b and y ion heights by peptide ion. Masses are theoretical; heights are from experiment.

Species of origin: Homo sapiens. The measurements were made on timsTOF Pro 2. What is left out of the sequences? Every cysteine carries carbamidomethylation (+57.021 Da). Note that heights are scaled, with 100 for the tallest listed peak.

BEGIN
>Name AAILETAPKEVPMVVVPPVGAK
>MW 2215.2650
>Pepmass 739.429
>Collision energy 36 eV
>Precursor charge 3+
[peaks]
(256.166, 19.80) <b3>
(275.171, 36.69) <y3>
(284.676, 21.11) <y6²⁺>
(334.211, 11.04) <y7²⁺>
(471.293, 3.57) <y5>
(498.292, 7.46) <b5>
(498.799, 8.12) <y10²⁺>
(512.787, 17.21) <b10²⁺>
(547.326, 7.46) <y11²⁺>
(568.345, 100.00) <y6>
(596.860, 11.04) <y12²⁺>
(599.340, 3.25) <b6>
(610.848, 3.25) <b12²⁺>
(667.414, 18.18) <y7>
(670.377, 21.11) <b7>
(676.368, 8.44) <b13²⁺>
(766.482, 8.76) <y8>
(773.955, 8.76) <y15²⁺>
(859.997, 3.57) <y17²⁺>
(865.551, 20.13) <y9>
(924.519, 19.15) <y18²⁺>
(981.061, 17.21) <y19²⁺>
(996.591, 8.44) <y10>
(1024.567, 3.25) <b10>
(1037.603, 11.36) <y20²⁺>
(1093.644, 10.71) <y11>
(1123.636, 18.51) <b11>
(1351.729, 14.61) <b13>
(1450.797, 7.14) <b14>
(1549.866, 4.22) <b15>
END

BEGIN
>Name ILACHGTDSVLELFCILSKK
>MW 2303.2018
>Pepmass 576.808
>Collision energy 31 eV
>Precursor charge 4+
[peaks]
(275.208, 53.71) <y2>
(362.240, 100.00) <y3>
(448.257, 90.72) <y7²⁺>
(475.324, 40.75) <y4>
(588.408, 64.79) <y5>
(652.324, 100.00) <b6>
(748.439, 75.93) <y6>
(895.507, 18.52) <y7>
(955.430, 98.14) <b9>
(1008.591, 74.07) <y8>
(1137.634, 83.35) <y9>
END

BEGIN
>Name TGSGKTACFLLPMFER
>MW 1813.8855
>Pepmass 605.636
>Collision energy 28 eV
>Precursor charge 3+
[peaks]
(340.165, 59.33) <y5²⁺>
(431.225, 41.53) <b5>
(451.230, 18.64) <y3>
(455.708, 41.53) <b9²⁺>
(512.250, 25.42) <b10²⁺>
(568.792, 48.32) <b11²⁺>
(582.270, 45.75) <y4>
(603.310, 21.19) <b7>
(679.323, 100.00) <y5>
(763.340, 41.53) <b8>
(792.407, 21.19) <y6>
(828.915, 16.94) <y14²⁺>
(857.426, 22.88) <y15²⁺>
(905.491, 27.95) <y7>
(910.409, 20.34) <b9>
(1023.493, 29.66) <b10>
(1136.577, 28.81) <b11>
END

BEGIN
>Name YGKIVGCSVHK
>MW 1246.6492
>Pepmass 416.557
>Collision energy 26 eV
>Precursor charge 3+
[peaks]
(284.172, 91.65) <y2>
(309.684, 46.66) <b6²⁺>
(344.166, 16.66) <y6²⁺>
(349.187, 56.69) <b3>
(383.240, 100.00) <y3>
(462.271, 35.01) <b4>
(470.272, 53.32) <y4>
(514.289, 56.69) <y9²⁺>
(542.800, 64.99) <y10²⁺>
(561.340, 43.33) <b5>
(630.303, 41.67) <y5>
(687.324, 81.69) <y6>
(786.393, 70.02) <y7>
(899.477, 43.33) <y8>
END

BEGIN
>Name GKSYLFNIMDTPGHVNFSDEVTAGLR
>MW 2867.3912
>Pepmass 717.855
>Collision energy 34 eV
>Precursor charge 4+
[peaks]
(345.224, 86.77) <y3>
(416.262, 70.61) <y4>
(436.219, 58.84) <b4>
(474.243, 85.30) <y9²⁺>
(517.309, 48.54) <y5>
(549.303, 60.30) <b5>
(616.378, 29.42) <y6>
(696.372, 35.30) <b6>
(722.863, 100.00) <y13²⁺>
(745.420, 80.86) <y7>
(860.447, 35.30) <y8>
(907.937, 66.16) <y17²⁺>
(923.499, 52.93) <b8>
(973.457, 14.71) <y18²⁺>
(1169.566, 29.42) <b10>
(1307.659, 51.46) <y12>
END

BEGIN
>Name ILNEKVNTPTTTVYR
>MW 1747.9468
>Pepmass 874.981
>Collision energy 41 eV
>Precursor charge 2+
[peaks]
(227.175, 63.62) <b2>
(338.182, 72.71) <y2>
(470.261, 43.63) <b4>
(697.424, 100.00) <b6>
(740.394, 20.00) <y6>
(811.467, 20.00) <b7>
(837.446, 81.84) <y7>
(1052.537, 70.90) <y9>
(1151.605, 36.35) <y10>
(1279.700, 41.82) <y11>
END

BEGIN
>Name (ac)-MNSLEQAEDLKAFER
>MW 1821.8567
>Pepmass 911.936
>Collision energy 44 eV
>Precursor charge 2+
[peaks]
(304.162, 14.71) <y2>
(375.133, 54.39) <b3>
(451.230, 16.17) <y3>
(488.217, 100.00) <b4>
(522.267, 97.07) <y4>
(617.260, 52.93) <b5>
(650.362, 14.71) <y5>
(763.446, 83.84) <y6>
(816.356, 16.17) <b7>
(1007.516, 66.16) <y8>
(1078.553, 50.00) <y9>
(1206.611, 92.63) <y10>
(1335.654, 73.54) <y11>
(1448.738, 36.77) <y12>
(1535.770, 32.35) <y13>
END

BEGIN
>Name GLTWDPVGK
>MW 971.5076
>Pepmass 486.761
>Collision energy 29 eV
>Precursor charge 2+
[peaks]
(204.134, 64.31) <y2>
(272.160, 100.00) <b3>
(303.203, 14.28) <y3>
(400.255, 63.09) <y4>
(458.240, 44.04) <b4>
(515.282, 58.35) <y5>
(701.362, 14.28) <y6>
(802.409, 26.20) <y7>
(826.409, 11.90) <b8>
END

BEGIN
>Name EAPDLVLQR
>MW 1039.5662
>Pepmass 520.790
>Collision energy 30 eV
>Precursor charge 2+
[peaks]
(303.178, 40.97) <y2>
(416.262, 67.68) <y3>
(515.330, 100.00) <y4>
(628.414, 59.03) <y5>
(743.441, 73.29) <y6>
(840.494, 59.03) <y7>
END